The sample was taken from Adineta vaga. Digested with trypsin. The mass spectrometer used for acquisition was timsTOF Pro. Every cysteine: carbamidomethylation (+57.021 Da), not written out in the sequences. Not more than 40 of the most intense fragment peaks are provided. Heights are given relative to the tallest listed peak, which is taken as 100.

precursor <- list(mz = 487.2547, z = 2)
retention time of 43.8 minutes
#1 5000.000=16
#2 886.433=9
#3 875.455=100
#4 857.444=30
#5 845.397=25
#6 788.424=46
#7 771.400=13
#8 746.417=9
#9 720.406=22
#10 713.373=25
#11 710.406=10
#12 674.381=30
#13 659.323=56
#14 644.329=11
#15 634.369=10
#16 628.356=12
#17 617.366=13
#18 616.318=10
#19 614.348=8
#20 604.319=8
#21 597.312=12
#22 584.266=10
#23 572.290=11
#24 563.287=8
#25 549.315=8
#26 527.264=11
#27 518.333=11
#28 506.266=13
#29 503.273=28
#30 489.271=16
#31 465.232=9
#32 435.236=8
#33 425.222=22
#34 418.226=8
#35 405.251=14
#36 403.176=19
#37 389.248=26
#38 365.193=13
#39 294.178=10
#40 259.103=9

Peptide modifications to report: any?
Negative.

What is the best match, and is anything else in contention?
KWSFMFK
P(correct): 0.99

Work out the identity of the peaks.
{"294.178": "y2", "425.222": "y3", "572.290": "y4", "659.323": "y5", "845.397": "y6"}

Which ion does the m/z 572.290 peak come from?
m/z 572.290 corresponds to y4, i.e. the last 4 residues (FMFK), charge 1+.

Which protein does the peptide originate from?
AAA+ ATPase domain-containing protein (EDS130_LOCUS31296, A0A815EEB3, Adineta ricciae), residues 1105 to 1111; number of other genes with the same peptide: 14.

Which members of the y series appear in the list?
y2, y3, y4, y5 and y6.